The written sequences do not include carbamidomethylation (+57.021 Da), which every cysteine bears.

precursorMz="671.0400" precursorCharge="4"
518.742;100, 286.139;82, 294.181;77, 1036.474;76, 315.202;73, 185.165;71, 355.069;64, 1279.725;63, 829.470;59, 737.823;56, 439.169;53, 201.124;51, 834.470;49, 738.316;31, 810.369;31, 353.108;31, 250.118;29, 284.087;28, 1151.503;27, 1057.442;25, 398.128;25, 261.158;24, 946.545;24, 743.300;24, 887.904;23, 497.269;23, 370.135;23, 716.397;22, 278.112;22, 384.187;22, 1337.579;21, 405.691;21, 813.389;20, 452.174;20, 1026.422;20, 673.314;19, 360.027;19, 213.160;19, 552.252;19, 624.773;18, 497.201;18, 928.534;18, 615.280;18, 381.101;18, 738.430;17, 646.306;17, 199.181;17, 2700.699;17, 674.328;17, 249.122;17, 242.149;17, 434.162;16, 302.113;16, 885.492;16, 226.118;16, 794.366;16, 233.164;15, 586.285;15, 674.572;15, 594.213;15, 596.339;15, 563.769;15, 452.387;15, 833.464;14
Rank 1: EGDNVNYDWIHWDPEHSYEFK with an M+1 precursor
Confidence: high
Theoretical neutral mass: 2679.1302 Da; Matched intensity: 33%; Protein: 1,4-alpha-glucan-branching enzyme (GBE1, Q04446); Observed mass: 2680.131 Da (M+1 peak); Order not shown by the fragments: E1-W9, P14-E15, Y18-E19, F20-K21
Peak annotations: y2 at 294.181, y4 at 586.285, y5 at 673.314, y6 at 810.369, y6^2+ at 405.691, y8 at 1036.474, y8^2+ at 518.742, y9 at 1151.503, y10 at 1337.579, y11^2+ at 737.823, y12^2+ at 794.366, b3-H2O at 284.087, b4-H2O at 398.128, b5-H2O at 497.201, int. HWD at 439.169, int. DWIH at 552.252, int. PEHSYE at 743.300

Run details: The specimen is from Homo sapiens. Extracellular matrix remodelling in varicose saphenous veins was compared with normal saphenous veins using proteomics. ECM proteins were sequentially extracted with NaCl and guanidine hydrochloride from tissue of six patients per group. Sample conditions: material: saphenous vein tissue; clinical group: normal saphenous vein; extract: 0.5 M NaCl extract. The protease here was trypsin. These are HCD spectra.